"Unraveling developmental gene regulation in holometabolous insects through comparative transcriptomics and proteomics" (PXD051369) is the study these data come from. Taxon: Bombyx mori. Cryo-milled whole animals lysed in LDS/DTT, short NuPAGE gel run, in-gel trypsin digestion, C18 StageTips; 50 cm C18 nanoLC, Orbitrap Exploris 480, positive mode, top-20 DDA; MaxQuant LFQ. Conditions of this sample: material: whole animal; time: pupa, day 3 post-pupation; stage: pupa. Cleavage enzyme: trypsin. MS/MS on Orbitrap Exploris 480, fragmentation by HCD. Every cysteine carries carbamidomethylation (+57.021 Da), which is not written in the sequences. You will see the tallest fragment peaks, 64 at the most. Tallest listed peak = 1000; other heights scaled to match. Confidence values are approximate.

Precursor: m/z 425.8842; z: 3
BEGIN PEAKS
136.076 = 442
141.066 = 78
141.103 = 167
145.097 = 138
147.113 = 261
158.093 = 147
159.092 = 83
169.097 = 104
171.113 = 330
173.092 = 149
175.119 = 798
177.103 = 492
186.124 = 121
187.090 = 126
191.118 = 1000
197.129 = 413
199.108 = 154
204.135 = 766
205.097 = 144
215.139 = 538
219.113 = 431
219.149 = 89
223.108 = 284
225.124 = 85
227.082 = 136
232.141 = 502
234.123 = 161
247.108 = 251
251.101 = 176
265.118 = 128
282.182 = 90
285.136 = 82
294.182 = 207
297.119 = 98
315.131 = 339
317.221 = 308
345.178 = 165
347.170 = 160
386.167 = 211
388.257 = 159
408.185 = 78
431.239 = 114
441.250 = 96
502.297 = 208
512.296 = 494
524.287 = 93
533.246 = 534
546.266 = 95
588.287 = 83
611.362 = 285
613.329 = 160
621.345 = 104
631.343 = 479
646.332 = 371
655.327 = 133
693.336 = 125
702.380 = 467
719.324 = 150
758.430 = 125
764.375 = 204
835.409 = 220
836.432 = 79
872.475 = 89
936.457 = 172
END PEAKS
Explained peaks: 147.11 [y1 +K]; 294.18 [y2 +F]; 431.24 [y3 +H]; 546.27 [y4 +D]; 693.34 [y5 +F]; 347.17 [y5++]; 764.38 [y6 +A]; 835.41 [y7 +A]; 936.46 [y8 +T]; 345.18 [y9+++ +P]; 225.12 [b2-H2O]; 215.14 [a2]
Shortlist:
1. ELPTAAFDHFK (90%)
PTMs: none
Elemental formula: C60H86N14O17
Mass error: +1.0 ppm
Share of listed intensity explained: 15%
Bond coverage: 9 of 10
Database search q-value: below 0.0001
Neutral mass: 1274.631 Da
Likely co-fragmented peptide: EYLNFVSHIR (3+), giving 175.12 [y1]; 512.30 [y4]; 611.36 [y5]; 758.43 [y6]; 872.48 [y7]